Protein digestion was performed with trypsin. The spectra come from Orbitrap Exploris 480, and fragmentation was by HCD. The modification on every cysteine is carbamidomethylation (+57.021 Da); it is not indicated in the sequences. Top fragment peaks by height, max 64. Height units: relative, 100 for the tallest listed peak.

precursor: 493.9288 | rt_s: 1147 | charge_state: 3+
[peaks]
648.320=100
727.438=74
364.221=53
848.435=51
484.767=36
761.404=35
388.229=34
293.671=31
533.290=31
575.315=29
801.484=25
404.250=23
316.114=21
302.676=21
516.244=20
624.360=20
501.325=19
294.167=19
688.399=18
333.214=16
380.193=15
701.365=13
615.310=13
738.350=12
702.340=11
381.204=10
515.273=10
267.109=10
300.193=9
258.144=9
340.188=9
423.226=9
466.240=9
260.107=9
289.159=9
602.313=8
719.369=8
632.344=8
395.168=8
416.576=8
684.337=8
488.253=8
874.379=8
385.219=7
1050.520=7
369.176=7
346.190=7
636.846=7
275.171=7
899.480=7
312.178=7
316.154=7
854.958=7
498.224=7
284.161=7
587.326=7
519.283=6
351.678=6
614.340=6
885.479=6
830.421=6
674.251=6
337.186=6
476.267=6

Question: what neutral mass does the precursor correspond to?
1478.765 Da, the result of (m/z minus 1.00728) times 3.

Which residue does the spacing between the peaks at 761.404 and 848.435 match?
Delta = 87.031; match: serine (S) (residue mass 87.032).

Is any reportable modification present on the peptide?
No modifications to list.

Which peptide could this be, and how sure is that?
{"QKEFVSLDEAVSK": "99%"}

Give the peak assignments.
{"333.214": "y_3", "404.250": "y_4", "533.290": "y_5", "648.320": "y_6", "761.404": "y_7", "381.204": "y_7(2+)", "848.435": "y_8", "632.344": "b_5", "719.369": "b_6", "258.144": "y_5-H2O(2+)", "316.154": "y_6-NH3(2+)", "830.421": "y_8-H2O", "369.176": "b_3-NH3", "516.244": "b_4-NH3", "615.310": "b_5-NH3", "701.365": "b_6-H2O", "702.340": "b_6-NH3", "351.678": "b_6-NH3(2+)", "488.253": "p-NH3(3+)", "300.193": "internal-VSL", "316.114": "internal-DEA"}

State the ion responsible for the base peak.
Assignment for m/z 648.320: y_6, i.e. the last 6 residues (DEAVSK), charge 1+.

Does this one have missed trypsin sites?
The sequence shows 1: after K2.

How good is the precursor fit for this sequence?
Computed m/z 493.9278, giving +2.0 ppm error.

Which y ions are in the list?
y3, y4, y5, y6, y7 and y8.